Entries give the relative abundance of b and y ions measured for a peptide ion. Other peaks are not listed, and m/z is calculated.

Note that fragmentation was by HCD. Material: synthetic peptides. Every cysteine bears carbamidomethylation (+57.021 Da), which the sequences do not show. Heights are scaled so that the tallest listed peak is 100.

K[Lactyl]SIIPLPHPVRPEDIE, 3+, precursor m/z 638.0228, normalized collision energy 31
148.060	7.4 <y1>
201.123	26.2 <b3(2+)>
257.665	0.3 <b4(2+)>
288.155	38.8 <b2>
306.192	1.1 <b5(2+)>
376.171	0.9 <y3>
401.239	37.0 <b3>
411.260	8.3 <b7(2+)>
477.748	2.6 <y8(2+)>
479.790	0.4 <b8(2+)>
505.214	0.6 <y4>
514.324	13.6 <b4>
546.278	12.8 <y9(2+)>
594.804	59.8 <y10(2+)>
602.267	10.9 <y5>
611.376	7.4 <b5>
651.346	5.1 <y11(2+)>
699.872	74.5 <y12(2+)>
724.460	12.4 <b6>
756.414	26.7 <y13(2+)>
758.368	3.4 <y6>
812.956	7.0 <y14(2+)>
821.513	0.5 <b7>
826.462	3.1 <b14(2+)>
856.473	17.7 <y15(2+)>
954.489	100.0 <y8>
958.572	1.6 <b8>
1091.548	6.6 <y9>
1188.601	29.6 <y10>
1301.685	2.5 <y11>
1398.738	23.0 <y12>

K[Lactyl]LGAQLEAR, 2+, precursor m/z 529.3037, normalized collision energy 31
175.119	5.5 <y1>
246.156	10.1 <y2>
308.674	0.1 <y5(2+)>
314.207	10.4 <b2>
342.208	0.2 <b6(2+)>
371.229	8.8 <b3>
372.704	0.1 <y7(2+)>
375.199	3.8 <y3>
406.729	0.1 <b7(2+)>
429.246	0.6 <y8(2+)>
442.266	1.9 <b4>
488.283	6.4 <y4>
570.325	2.5 <b5>
616.341	7.6 <y5>
683.409	0.4 <b6>
687.378	7.2 <y6>
744.400	100.0 <y7>
812.451	0.1 <b7>
857.484	20.6 <y8>

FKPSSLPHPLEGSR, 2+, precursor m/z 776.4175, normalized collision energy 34
175.119	4.2 <y1>
276.171	9.0 <b2>
319.172	8.0 <y3>
398.209	3.1 <y7(2+)>
446.735	8.0 <y8(2+)>
448.215	1.5 <y4>
503.277	2.0 <y9(2+)>
546.793	2.2 <y10(2+)>
547.287	2.0 <b5>
561.299	1.3 <y5>
590.309	5.6 <y11(2+)>
638.836	57.9 <y12(2+)>
658.352	33.9 <y6>
660.372	2.0 <b6>
702.883	5.4 <y13(2+)>
795.411	7.7 <y7>
892.464	100.0 <y8>
894.483	1.5 <b8>
1005.548	7.7 <y9>
1092.580	8.4 <y10>
1179.612	9.8 <y11>
1276.664	72.9 <y12>

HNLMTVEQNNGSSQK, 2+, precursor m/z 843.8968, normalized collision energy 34
147.113	9.5 <y1>
252.109	100.0 <b2>
275.171	4.8 <y2>
362.203	16.8 <y3>
365.193	38.9 <b3>
449.235	9.3 <y4>
496.226	14.2 <y9(2+)>
496.234	14.2 <b4>
506.257	16.9 <y5>
597.281	6.3 <b5>
620.300	15.3 <y6>
696.350	6.9 <b6>
734.343	18.3 <y7>
825.392	12.1 <b7>
862.401	12.4 <y8>
991.444	27.4 <y9>
1067.494	4.8 <b9>
1090.512	16.5 <y10>
1191.560	27.9 <y11>
1322.600	23.3 <y12>
1435.685	22.6 <y13>
1549.728	10.2 <y14>

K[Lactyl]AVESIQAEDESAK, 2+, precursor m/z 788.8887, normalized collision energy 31
147.113	32.0 <y1>
218.150	7.2 <y2>
272.160	100.0 <b2>
305.182	13.2 <y3>
371.229	100.0 <b3>
434.225	18.6 <y4>
500.271	10.0 <b4>
549.251	20.8 <y5>
587.304	3.6 <b5>
653.312	2.4 <y12(2+)>
678.294	23.7 <y6>
680.317	0.9 <b12(2+)>
700.388	2.4 <b6>
749.331	41.4 <y7>
828.446	2.9 <b7>
877.390	26.5 <y8>
990.474	26.7 <y9>
1077.506	54.0 <y10>
1143.553	1.4 <b10>
1206.548	37.5 <y11>
1272.595	0.4 <b11>
1305.617	46.5 <y12>
1376.654	14.1 <y13>

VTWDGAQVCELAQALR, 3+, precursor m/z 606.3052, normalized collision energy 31
175.119	41.7 <y1>
201.123	21.8 <b2>
288.203	19.5 <y2>
336.214	3.1 <y6(2+)>
359.240	25.9 <y3>
487.299	40.2 <y4>
502.230	10.6 <b4>
558.336	100.0 <y5>
630.288	15.8 <b6>
671.420	64.4 <y6>
758.347	25.1 <b7>
800.462	27.6 <y7>
857.415	3.9 <b8>
960.493	50.6 <y8>
1017.446	2.5 <b9>
1059.562	15.1 <y9>

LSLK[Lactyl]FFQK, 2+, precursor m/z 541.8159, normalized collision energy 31
147.113	100.0 <y1>
201.123	74.6 <b2>
275.171	26.0 <y2>
314.207	36.6 <b3>
331.200	3.3 <b5(2+)>
422.240	43.5 <y3>
441.758	5.0 <y6(2+)>
514.324	6.5 <b4>
569.308	74.0 <y4>
769.424	65.0 <y5>
882.508	52.1 <y6>
936.519	1.9 <b7>
969.540	65.9 <y7>

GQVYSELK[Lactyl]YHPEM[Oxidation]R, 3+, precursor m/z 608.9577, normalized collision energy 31
175.119	9.5 <y1>
186.087	100.0 <b2>
274.628	1.2 <y4(2+)>
285.156	17.0 <b3>
322.154	6.1 <y2>
343.158	3.0 <y5(2+)>
424.690	4.0 <y6(2+)>
448.219	1.0 <b4>
451.197	1.7 <y3>
524.748	7.0 <y7(2+)>
548.250	28.2 <y4>
581.290	8.5 <y8(2+)>
639.312	1.1 <b10(2+)>
645.811	5.1 <y9(2+)>
685.309	16.0 <y5>
689.327	20.4 <y10(2+)>
752.359	0.1 <b12(2+)>
770.859	17.1 <y11(2+)>
820.393	6.3 <y12(2+)>
848.372	14.3 <y6>
1048.488	4.7 <y7>
1161.572	2.8 <y8>
1290.615	0.5 <y9>
1377.647	1.4 <y10>

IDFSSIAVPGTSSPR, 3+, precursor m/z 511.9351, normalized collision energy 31
175.119	26.8 <y1>
229.118	12.7 <b2>
272.172	24.9 <y2>
351.182	83.3 <y7(2+)>
359.204	10.3 <y3>
376.187	3.4 <b3>
436.235	0.8 <y9(2+)>
446.236	9.6 <y4>
463.219	4.5 <b4>
547.283	16.6 <y5>
604.305	34.1 <y6>
663.335	3.7 <b6>
701.358	100.0 <y7>
710.857	1.4 <y14(2+)>
734.372	11.9 <b7>
800.426	2.9 <y8>
833.440	8.3 <b8>
871.463	3.5 <y9>
984.547	3.6 <y10>

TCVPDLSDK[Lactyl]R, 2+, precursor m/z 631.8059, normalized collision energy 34
175.119	7.4 <y1>
375.235	25.2 <y2>
403.206	2.2 <y6(2+)>
451.733	7.7 <y7(2+)>
490.262	1.4 <y3>
501.267	1.9 <y8(2+)>
577.294	4.6 <y4>
690.378	23.7 <y5>
773.350	6.5 <b7>
805.405	8.7 <y6>
902.458	100.0 <y7>
1001.526	14.4 <y8>

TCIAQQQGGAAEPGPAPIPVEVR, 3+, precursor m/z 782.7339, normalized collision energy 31
175.119	20.4 <y1>
262.086	11.0 <b2>
274.187	10.1 <y2>
300.179	5.1 <y5(2+)>
375.170	11.3 <b3>
405.248	14.5 <y7(2+)>
440.766	1.2 <y8(2+)>
446.207	14.1 <b4>
489.293	5.7 <y9(2+)>
502.298	0.4 <y4>
566.330	38.1 <y11(2+)>
574.265	8.3 <b5>
599.351	36.5 <y5>
702.324	4.5 <b6>
712.435	0.3 <y6>
809.488	100.0 <y7>
880.525	5.4 <y8>
887.404	8.2 <b8>
944.425	6.7 <b9>
977.578	18.1 <y9>
1015.463	2.7 <b10>
1034.599	14.8 <y10>
1086.500	0.6 <b11>
1131.652	50.0 <y11>
1215.542	2.6 <b12>
1459.790	0.4 <y15>

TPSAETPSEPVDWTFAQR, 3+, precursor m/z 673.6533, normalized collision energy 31
175.119	70.1 <y1>
199.108	16.8 <b2>
357.177	26.7 <b4>
374.215	27.2 <y3>
404.709	2.7 <y6(2+)>
521.283	54.2 <y4>
560.283	100.0 <y9(2+)>
587.267	23.2 <b6>
622.331	79.5 <y5>
624.804	27.6 <y10(2+)>
668.320	3.9 <y11(2+)>
684.320	6.5 <b7>
771.352	19.3 <b8>
808.410	42.8 <y6>
900.395	62.2 <b9>
923.437	81.6 <y7>
1022.505	13.3 <y8>